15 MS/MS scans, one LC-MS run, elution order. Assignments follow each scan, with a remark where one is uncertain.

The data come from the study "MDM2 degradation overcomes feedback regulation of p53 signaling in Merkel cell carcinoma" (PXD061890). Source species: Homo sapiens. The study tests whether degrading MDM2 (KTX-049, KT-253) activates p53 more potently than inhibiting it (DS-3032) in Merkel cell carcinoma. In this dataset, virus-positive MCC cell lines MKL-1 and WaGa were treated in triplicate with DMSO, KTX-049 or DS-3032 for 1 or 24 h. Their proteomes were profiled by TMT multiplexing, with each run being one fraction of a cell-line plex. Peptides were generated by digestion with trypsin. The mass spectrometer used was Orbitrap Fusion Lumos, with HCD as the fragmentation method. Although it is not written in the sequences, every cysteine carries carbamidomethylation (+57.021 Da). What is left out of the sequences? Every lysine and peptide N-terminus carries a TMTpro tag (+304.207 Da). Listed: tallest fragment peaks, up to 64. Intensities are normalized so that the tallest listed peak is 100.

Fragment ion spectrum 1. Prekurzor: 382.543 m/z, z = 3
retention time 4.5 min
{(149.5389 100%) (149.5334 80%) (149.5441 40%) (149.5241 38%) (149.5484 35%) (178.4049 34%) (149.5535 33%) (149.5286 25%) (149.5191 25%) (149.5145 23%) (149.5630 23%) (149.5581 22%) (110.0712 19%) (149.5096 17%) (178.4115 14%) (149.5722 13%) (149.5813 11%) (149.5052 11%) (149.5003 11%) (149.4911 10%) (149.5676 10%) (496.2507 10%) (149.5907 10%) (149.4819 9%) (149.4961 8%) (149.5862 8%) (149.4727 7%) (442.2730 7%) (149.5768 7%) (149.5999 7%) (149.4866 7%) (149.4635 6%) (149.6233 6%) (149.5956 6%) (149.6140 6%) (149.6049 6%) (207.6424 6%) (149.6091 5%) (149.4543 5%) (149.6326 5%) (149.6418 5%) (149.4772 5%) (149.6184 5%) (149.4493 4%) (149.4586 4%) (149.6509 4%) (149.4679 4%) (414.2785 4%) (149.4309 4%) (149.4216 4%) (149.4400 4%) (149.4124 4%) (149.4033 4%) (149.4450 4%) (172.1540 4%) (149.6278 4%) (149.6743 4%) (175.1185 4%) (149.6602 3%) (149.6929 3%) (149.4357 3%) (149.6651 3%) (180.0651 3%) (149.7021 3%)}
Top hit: HAHFSSR, 0.90
Chemical formula: C44[13C]7H77N15[15N]2O13
Protein: Unconventional myosin-Id (MYO1D, O94832)
Species: Homo sapiens
Explained peaks:
110.07 imm(H)
175.12 y1+
414.28 a1+
442.27 b1+
496.25 y4+

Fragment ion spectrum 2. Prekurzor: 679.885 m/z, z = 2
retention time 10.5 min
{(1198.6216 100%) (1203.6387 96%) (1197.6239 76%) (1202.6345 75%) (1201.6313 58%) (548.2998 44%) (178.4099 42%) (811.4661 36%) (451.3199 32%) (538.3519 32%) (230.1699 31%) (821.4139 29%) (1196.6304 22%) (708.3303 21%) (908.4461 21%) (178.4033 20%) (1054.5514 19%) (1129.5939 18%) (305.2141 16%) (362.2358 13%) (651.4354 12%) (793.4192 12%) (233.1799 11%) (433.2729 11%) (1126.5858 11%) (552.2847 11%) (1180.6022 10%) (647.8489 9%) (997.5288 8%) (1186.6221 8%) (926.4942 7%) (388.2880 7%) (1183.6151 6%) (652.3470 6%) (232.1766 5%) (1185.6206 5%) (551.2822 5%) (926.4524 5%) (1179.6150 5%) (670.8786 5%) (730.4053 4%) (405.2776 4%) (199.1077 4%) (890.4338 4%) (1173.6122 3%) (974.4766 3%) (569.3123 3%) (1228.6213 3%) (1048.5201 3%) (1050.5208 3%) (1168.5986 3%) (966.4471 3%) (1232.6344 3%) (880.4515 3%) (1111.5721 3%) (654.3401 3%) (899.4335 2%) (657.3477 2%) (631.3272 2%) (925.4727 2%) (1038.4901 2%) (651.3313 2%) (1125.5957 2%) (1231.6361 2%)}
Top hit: GADCLSK, 0.99
Chemical formula: C45[13C]14H101N11[15N]4O18S
Explained peaks:
305.21 intact tag
362.24 b1+
405.28 a2+
433.27 b2+
451.32 y1+
538.35 y2+
548.30 b3+
651.44 y3+
670.88 precursor-H2O++
708.33 b4+
793.42 a5+
811.47 y4+
821.41 b5+
880.45 a6+
890.43 b6-H2O+
908.45 b6+
926.49 y5+
997.53 y6+

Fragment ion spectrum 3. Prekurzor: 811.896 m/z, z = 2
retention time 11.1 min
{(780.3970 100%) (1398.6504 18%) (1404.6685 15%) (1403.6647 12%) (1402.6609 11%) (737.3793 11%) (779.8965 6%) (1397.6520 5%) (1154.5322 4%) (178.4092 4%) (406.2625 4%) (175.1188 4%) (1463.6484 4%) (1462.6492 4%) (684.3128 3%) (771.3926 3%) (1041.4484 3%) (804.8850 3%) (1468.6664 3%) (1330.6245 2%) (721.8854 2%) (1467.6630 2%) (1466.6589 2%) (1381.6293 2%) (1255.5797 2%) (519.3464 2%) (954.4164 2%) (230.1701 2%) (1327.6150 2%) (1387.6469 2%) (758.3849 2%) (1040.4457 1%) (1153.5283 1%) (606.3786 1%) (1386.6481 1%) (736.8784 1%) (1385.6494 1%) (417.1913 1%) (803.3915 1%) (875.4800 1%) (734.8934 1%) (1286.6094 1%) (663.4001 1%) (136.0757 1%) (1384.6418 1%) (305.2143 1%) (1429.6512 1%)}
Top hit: TLSGM(+15.99)ESYCVR, 0.90
Chemical formula: C61[13C]7H112N16[15N]2O23S2
Protein: T-complex protein 1 subunit delta (CCT4, P50991)
Species: Homo sapiens
Explained peaks:
136.08 imm(Y)
175.12 y1+
305.21 intact tag
406.26 b1+
417.19 y3-NH3+
519.35 b2+
606.38 b3+
663.40 b4+
684.31 y5+
779.90 precursor-CH4SO++
875.48 b6-CH4SO+
1040.45 y9-CH4SO+
1153.53 y10-CH4SO+

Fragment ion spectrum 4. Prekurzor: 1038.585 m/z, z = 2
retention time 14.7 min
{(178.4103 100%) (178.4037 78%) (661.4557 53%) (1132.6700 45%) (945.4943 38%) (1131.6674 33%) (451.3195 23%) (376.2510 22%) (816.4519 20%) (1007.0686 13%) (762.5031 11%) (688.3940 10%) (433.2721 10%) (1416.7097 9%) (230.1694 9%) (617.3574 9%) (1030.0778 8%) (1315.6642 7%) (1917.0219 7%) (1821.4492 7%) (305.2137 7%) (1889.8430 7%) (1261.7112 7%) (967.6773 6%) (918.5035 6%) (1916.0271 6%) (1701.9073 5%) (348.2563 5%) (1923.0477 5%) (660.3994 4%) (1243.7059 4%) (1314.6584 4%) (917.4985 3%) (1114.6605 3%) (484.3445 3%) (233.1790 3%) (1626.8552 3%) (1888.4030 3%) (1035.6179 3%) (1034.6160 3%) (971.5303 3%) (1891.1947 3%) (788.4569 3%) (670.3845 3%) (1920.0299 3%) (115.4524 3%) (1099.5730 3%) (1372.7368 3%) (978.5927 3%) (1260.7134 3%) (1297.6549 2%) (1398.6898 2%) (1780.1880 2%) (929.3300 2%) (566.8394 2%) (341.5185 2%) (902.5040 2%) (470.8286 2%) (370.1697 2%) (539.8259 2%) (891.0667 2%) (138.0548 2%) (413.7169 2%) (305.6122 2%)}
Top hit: AGPSAQEPGSQTPLK, 0.99
Chemical formula: C78[13C]14H152N20[15N]4O29
Protein: C-Jun-amino-terminal kinase-interacting protein 4 (SPAG9, O60271)
Species: Homo sapiens
Explained peaks:
305.21 intact tag
348.26 a1+
370.17 internal PGSQ
376.25 b1+
433.27 b2+
451.32 y1+
617.36 b4+
660.40 a5+
661.46 y3+
670.38 b5-H2O+
688.39 b5+
762.50 y4+
788.46 a6+
816.45 b6+
917.50 a7+
945.49 b7+
1034.62 y7+
1035.62 y7+ isotope
1099.57 b9+
1131.67 y8+
1132.67 y8+ isotope
1260.71 y9+
1314.66 b11+
1398.69 b12-NH3+
1626.86 y13-NH3+

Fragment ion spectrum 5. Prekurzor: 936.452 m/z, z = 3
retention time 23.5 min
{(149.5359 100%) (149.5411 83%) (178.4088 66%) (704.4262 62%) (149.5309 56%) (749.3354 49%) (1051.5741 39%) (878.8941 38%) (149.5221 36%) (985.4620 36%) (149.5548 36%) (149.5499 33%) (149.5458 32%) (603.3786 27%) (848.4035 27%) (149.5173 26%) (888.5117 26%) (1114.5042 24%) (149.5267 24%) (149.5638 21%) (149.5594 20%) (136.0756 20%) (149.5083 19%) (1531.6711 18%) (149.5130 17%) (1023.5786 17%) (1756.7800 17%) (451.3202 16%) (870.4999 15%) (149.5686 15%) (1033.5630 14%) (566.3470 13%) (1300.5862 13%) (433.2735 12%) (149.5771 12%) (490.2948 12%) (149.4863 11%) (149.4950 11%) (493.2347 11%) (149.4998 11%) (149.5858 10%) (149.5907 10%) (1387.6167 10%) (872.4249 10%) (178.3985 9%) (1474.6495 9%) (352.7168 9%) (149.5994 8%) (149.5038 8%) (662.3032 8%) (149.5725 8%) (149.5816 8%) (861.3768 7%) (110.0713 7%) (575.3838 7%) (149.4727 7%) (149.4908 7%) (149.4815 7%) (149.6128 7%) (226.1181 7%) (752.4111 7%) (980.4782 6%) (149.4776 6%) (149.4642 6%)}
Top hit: QGITPSYPQGSSWEHVSNNVCR, 0.99
Chemical formula: C114[13C]7H184N34[15N]2O39S
Protein: Tectonin beta-propeller repeat-containing protein 1 (TECPR1, Q7Z6L1)
Species: Homo sapiens
Explained peaks:
110.07 imm(H)
136.08 imm(Y)
433.27 b1+
490.29 b2+
493.23 y8++
575.38 a3+
603.38 b3+
662.30 y5+
704.43 b4+
749.34 y6+
848.40 y7+
870.50 b6-H2O+
878.89 y15++
888.51 b6+
980.48 b15++
985.46 y8+
1023.58 a7+
1033.56 b7-H2O+
1051.57 b7+
1114.50 y9+
1300.59 y10+
1387.62 y11+
1474.65 y12+
1531.67 y13+
1756.78 y15+

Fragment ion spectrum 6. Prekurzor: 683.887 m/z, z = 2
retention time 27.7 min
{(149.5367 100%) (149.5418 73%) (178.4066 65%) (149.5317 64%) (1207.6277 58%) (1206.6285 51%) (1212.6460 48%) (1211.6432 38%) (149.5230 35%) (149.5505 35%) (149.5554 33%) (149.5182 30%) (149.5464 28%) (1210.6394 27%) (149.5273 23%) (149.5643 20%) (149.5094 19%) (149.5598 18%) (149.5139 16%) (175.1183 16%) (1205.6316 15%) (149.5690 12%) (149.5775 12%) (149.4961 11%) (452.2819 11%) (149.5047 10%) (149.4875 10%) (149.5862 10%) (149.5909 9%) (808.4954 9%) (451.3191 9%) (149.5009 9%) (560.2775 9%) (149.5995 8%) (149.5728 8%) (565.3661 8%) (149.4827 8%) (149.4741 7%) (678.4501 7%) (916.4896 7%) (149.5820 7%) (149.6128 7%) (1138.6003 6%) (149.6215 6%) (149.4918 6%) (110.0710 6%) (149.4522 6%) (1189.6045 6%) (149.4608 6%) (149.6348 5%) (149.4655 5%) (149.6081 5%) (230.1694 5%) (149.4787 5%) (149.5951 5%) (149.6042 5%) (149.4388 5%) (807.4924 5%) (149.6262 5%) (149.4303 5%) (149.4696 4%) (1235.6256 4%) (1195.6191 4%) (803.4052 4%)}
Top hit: FILEQQER, 0.90
Chemical formula: C55[13C]7H100N14[15N]2O18
Protein: Hyaluronan mediated motility receptor (HMMR, O75330)
Species: Homo sapiens
Explained peaks:
175.12 y1+
452.28 b1+
560.28 y4+
565.37 b2+
678.45 b3+
807.49 b4+

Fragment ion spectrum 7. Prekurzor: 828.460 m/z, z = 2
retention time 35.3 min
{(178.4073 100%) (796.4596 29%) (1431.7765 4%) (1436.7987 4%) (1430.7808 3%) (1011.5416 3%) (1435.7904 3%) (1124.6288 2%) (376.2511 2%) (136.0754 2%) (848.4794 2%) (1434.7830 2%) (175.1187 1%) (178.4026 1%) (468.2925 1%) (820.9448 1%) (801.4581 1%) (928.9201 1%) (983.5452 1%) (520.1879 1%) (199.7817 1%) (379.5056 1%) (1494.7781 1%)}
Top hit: AQSSLGYIPLM(+15.99)R, 0.90
Chemical formula: C67[13C]7H123N17[15N]2O21S
Protein: Serine/threonine-protein kinase D2 (PRKD2, Q9BZL6)
Species: Homo sapiens
Explained peaks:
136.08 imm(Y)
175.12 y1+
376.25 b1+
468.29 y4-CH4SO+
796.46 precursor-CH4SO++
801.46 y7-CH4SO+
848.48 b6+
983.55 a7+
1011.54 b7+
1124.63 b8+

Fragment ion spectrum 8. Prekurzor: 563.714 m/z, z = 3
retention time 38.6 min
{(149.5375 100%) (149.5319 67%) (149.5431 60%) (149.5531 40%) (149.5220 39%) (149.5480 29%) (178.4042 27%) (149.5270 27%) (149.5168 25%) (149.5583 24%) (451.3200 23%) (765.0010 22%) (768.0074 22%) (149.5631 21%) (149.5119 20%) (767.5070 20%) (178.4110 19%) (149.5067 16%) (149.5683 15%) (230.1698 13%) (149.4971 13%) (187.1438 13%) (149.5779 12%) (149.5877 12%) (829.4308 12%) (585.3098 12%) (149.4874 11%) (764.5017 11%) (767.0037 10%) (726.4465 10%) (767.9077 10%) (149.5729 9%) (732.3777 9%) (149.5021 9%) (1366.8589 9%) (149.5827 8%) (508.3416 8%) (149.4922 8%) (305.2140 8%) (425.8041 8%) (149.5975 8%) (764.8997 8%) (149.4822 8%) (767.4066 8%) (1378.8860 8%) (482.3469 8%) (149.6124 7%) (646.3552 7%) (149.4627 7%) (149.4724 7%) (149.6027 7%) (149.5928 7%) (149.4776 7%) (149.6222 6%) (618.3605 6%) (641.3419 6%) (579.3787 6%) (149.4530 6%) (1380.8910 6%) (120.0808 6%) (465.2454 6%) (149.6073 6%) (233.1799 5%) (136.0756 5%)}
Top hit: KIIGAFK, 0.80
Explained peaks:
120.08 imm(F)
305.21 intact tag
425.80 b2++
451.32 y1+
482.35 b3++
726.45 y4+

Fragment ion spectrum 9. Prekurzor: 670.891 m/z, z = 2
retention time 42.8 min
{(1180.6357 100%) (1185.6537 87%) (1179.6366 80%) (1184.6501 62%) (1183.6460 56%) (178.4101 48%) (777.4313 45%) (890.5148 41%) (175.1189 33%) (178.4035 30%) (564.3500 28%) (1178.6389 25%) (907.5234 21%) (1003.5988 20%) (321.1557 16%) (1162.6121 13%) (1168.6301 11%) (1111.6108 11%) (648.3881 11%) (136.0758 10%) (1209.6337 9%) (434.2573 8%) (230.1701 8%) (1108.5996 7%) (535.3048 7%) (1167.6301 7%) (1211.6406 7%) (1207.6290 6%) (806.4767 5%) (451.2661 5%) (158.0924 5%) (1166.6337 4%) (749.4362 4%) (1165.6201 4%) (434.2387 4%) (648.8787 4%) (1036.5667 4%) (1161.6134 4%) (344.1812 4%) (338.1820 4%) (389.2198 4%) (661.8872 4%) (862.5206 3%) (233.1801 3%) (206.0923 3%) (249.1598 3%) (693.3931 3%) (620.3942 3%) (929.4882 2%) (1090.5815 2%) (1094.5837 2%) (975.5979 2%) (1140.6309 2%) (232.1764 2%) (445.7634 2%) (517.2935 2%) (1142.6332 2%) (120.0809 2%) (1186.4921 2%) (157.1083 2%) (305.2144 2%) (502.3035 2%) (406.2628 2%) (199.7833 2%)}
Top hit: ETLELLYR, 0.99
Chemical formula: C55[13C]7H102N12[15N]2O18
Protein: AP-4 complex subunit epsilon-1 (AP4E1, Q9UPM8)
Species: Homo sapiens
Explained peaks:
136.08 imm(Y)
157.11 y1-H2O+
158.09 y1-NH3+
175.12 y1+
305.21 intact tag
321.16 y2-NH3+
338.18 y2+
344.18 internal TLE
406.26 a1+
434.24 y3-NH3+
434.26 b1+
451.27 y3+
517.29 b2-H2O+
535.30 b2+
564.35 y4+
620.39 a3+
648.39 b3+
661.89 precursor-H2O++
693.39 y5+
749.44 a4+
777.43 b4+
806.48 y6+
862.52 a5+
890.51 b5+
907.52 y7+
975.60 a6+
1003.60 b6+

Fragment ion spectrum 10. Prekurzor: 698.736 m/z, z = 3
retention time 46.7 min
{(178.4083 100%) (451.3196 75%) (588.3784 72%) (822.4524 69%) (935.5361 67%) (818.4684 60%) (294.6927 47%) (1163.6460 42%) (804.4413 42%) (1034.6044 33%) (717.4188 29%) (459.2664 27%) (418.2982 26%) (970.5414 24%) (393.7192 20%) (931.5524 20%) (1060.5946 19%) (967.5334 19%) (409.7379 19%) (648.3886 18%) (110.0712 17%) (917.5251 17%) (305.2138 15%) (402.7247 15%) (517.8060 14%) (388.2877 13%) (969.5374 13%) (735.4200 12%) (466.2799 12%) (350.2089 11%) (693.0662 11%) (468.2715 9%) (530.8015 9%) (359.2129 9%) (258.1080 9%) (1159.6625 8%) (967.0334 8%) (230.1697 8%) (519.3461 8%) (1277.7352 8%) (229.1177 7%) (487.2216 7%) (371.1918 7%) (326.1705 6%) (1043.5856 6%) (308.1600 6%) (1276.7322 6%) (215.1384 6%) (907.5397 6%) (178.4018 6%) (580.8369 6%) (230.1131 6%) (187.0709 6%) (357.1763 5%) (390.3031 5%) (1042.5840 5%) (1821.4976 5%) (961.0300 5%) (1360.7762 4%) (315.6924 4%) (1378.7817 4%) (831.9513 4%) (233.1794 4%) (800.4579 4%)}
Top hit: ITESSLVEITEHK, 0.99
Chemical formula: C80[13C]14H158N18[15N]4O30
Protein: Protein SCAF11 (SCAF11, Q99590)
Species: Homo sapiens
Explained peaks:
110.07 imm(H)
215.14 internal IT
229.12 internal VE
294.69 y2++
305.21 intact tag
350.21 y3-H2O++
359.21 y3++
390.30 a1+
409.74 y4++
418.30 b1+
451.32 y1+
466.28 y5++
519.35 b2+
530.80 y6++
588.38 y2+
648.39 b3+
693.07 precursor-NH3+++
717.42 y3+
735.42 b4+
800.46 y4-H2O+
804.44 b5-H2O+
818.47 y4+
822.45 b5+
907.54 a6+
917.53 b6-H2O+
931.55 y5+
935.54 b6+
1034.60 b7+
1042.58 y6-H2O+
1043.59 y6-H2O+ isotope
1060.59 y6+
1159.66 y7+
1163.65 b8+
1276.73 b9+
1277.74 b9+ isotope

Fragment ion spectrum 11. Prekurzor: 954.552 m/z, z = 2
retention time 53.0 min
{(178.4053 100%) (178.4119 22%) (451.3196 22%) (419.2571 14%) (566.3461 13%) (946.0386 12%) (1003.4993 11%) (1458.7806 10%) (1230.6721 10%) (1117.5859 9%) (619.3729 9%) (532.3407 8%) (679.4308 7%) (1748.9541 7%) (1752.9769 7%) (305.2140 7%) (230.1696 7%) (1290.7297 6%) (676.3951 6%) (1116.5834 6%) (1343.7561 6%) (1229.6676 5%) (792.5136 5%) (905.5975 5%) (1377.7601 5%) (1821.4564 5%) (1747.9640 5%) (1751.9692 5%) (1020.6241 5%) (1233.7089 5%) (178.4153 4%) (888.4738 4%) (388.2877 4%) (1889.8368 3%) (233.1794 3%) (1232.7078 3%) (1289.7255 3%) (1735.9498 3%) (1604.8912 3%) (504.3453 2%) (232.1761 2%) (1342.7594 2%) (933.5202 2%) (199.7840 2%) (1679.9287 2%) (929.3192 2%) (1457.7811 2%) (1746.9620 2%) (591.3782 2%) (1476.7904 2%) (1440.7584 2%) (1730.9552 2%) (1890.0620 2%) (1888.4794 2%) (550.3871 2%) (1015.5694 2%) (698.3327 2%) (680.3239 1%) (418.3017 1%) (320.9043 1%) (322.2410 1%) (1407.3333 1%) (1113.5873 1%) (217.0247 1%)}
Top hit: NLSGPDDLLIDK, 0.99
Chemical formula: C72[13C]14H144N16[15N]4O27
Protein: Protein MMS22-like (MMS22L, Q6ZRQ5)
Species: Homo sapiens
Explained peaks:
305.21 intact tag
419.26 b1+
451.32 y1+
504.35 a2+
532.34 b2+
566.35 y2+
591.38 a3+
619.37 b3+
676.40 b4+
679.43 y3+
792.51 y4+
888.47 b6+
905.60 y5+
946.04 precursor-NH3++
1003.50 b7+
1020.62 y6+
1116.58 b8+
1229.67 b9+
1232.71 y8+
1289.73 y9+
1342.76 b10+
1440.76 b11-NH3+
1457.78 b11+

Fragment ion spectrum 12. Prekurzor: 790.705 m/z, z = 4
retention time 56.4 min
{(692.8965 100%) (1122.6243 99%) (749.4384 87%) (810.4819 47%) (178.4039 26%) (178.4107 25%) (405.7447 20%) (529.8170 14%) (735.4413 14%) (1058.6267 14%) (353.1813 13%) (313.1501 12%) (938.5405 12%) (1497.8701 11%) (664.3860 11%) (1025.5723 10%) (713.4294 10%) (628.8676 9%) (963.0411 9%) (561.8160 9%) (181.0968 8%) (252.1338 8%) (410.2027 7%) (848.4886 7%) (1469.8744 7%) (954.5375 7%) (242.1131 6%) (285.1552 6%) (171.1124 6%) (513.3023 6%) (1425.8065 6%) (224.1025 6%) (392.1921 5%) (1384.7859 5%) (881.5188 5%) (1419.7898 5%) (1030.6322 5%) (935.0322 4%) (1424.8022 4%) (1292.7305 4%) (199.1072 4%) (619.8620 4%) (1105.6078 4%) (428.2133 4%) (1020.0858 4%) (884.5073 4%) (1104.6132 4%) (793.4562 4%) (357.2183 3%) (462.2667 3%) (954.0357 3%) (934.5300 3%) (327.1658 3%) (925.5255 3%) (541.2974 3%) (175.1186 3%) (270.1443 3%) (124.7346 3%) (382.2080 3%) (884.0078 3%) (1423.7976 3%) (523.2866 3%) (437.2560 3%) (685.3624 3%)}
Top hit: RPASTAGLPTAGLPTATGLPSGAPPGVATIR, 0.99
Chemical formula: C133[13C]7H236N38[15N]2O42
Protein: Protein MTSS 2 (MTSS2, Q765P7)
Species: Homo sapiens
Explained peaks:
171.11 internal GL
175.12 y1+
181.10 internal PT-H2O
199.11 internal PT
224.10 internal PSG-H2O
242.11 internal PSG
252.13 internal PPG
270.14 internal PTA
313.15 internal PSGA
327.17 internal PTAG
357.22 y7++
405.74 y8++
410.20 internal PSGAP
428.21 internal PASTA
523.29 internal PPGVAT
529.82 b8++
541.30 internal PTATGL
561.82 y12++
619.86 b10-H2O++
628.87 b10++
664.39 b11++
692.90 b12++
713.43 y7+
749.44 b13++
793.46 y8-NH3+
810.48 y8+
848.49 b15++
881.52 y9+
884.01 b16++
884.51 b16++ isotope
925.53 b17-H2O++
934.53 b17++
935.03 b17++ isotope
938.54 y10+
954.04 b18-H2O++
954.54 b18-H2O++ isotope
963.04 b18++
1025.57 y11+
1030.63 a8+
1058.63 b8+
1104.61 y12-H2O+
1105.61 y12-NH3+
1122.62 y12+
1292.73 y14+
1384.79 b12+
1469.87 a13+
1497.87 b13+

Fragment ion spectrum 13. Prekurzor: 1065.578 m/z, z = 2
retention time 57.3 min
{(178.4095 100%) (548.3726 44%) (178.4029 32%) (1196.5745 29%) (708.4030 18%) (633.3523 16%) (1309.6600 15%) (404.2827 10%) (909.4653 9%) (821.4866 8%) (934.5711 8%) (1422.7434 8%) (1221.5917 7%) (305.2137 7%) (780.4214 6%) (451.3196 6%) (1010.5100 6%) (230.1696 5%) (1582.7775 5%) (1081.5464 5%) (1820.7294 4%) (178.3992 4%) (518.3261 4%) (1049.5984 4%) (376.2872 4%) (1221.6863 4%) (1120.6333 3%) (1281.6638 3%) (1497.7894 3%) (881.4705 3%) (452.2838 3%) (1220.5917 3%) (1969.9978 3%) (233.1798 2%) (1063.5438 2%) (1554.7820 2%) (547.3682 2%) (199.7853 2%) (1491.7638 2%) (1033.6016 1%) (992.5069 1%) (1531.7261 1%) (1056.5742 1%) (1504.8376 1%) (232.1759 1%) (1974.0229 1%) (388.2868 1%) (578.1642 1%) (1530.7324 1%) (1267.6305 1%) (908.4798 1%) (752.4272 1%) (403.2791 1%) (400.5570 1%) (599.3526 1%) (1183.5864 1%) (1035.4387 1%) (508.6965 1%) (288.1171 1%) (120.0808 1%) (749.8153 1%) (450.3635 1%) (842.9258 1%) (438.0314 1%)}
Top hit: VNDFETADILCPK, 0.99
Chemical formula: C82[13C]14H154N18[15N]4O29S
Protein: Kinetochore protein Nuf2 (NUF2, Q9BZD4)
Species: Homo sapiens
Explained peaks:
120.08 imm(F)
288.12 internal TAD
305.21 intact tag
376.29 a1+
404.28 b1+
451.32 y1+
518.33 b2+
548.37 y2+
633.35 b3+
708.40 y3+
752.43 a4+
780.42 b4+
821.49 y4+
881.47 a5+
909.47 b5+
934.57 y5+
992.51 b6-H2O+
1010.51 b6+
1049.60 y6+
1056.57 precursor-H2O++
1063.54 b7-H2O+
1081.55 b7+
1120.63 y7+
1196.57 b8+
1221.69 y8+
1281.66 a9+
1309.66 b9+
1422.74 b10+
1497.79 y10+
1554.78 a11+
1582.78 b11+

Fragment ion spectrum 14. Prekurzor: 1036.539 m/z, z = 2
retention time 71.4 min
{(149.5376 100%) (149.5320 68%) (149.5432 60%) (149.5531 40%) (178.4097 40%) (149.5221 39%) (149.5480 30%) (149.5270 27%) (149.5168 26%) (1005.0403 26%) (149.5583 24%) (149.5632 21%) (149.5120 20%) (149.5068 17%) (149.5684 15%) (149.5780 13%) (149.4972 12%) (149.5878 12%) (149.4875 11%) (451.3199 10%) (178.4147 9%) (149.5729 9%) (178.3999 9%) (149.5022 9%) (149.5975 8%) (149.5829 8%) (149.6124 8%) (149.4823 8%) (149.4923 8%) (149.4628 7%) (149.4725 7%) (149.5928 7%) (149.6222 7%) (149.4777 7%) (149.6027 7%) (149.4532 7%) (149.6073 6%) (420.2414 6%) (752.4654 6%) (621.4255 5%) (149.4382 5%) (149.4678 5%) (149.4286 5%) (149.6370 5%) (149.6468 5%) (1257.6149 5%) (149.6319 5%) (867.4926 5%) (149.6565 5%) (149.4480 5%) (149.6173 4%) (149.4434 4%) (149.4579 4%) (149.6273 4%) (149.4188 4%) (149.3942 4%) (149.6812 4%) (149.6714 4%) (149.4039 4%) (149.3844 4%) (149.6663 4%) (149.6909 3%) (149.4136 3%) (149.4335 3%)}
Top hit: DM(+15.99)YSFLQDMGLK, 0.90
Chemical formula: C80[13C]14H148N16[15N]4O27S2
Protein: Alpha-2-macroglobulin (A2M, Q7SIH1)
Species: Bos taurus
Explained peaks:
420.24 b1+
451.32 y1+
621.43 y3+
752.47 y4+
867.49 y5+

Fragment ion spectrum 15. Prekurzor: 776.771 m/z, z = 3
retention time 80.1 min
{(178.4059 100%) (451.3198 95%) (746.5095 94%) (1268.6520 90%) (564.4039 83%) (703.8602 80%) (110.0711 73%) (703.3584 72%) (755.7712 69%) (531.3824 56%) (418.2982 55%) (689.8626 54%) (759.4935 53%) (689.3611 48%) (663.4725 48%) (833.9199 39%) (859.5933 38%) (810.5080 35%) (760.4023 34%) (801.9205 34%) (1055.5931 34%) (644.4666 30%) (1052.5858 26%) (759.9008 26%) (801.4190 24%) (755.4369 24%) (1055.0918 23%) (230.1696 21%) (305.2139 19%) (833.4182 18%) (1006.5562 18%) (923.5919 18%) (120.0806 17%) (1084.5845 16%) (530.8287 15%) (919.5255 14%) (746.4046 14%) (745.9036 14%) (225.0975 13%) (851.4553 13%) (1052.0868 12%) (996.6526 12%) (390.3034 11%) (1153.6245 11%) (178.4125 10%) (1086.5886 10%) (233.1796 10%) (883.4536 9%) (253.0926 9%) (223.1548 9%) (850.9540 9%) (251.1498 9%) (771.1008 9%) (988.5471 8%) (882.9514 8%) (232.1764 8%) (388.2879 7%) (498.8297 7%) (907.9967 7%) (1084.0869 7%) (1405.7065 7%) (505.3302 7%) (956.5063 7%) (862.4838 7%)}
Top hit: LIIDCSFDHLM(+15.99)VLK, 0.99
Chemical formula: C93[13C]14H176N20[15N]4O28S2
Protein: tRNA methyltransferase 10 homolog A (TRMT10A, Q8TBZ6)
Species: Homo sapiens
Explained peaks:
110.07 imm(H)
120.08 imm(F)
223.15 internal HL-CO
225.10 internal DH-CO
251.15 internal HL
253.09 internal DH
305.21 intact tag
390.30 a1+
418.30 b1+
451.32 y1+
498.83 y6-CH4SO++
530.83 y6++
531.38 b2+
564.40 y2+
644.47 b3+
663.47 y3+
703.36 b9++
703.86 b9++ isotope
746.51 y4-CH4SO+
755.44 precursor-CH4SO+++
759.49 b4+
759.90 b10++
760.40 b10++ isotope
771.10 precursor-NH3+++
810.51 y4+
833.42 b11++
833.92 y11-H2O++
859.59 y5-CH4SO+
882.95 b12++
883.45 b12++ isotope
919.53 b5+
923.59 y5+
988.55 b6-H2O+
996.65 y6-CH4SO+
1006.56 b6+
1153.62 b7+
1268.65 b8+
1405.71 b9+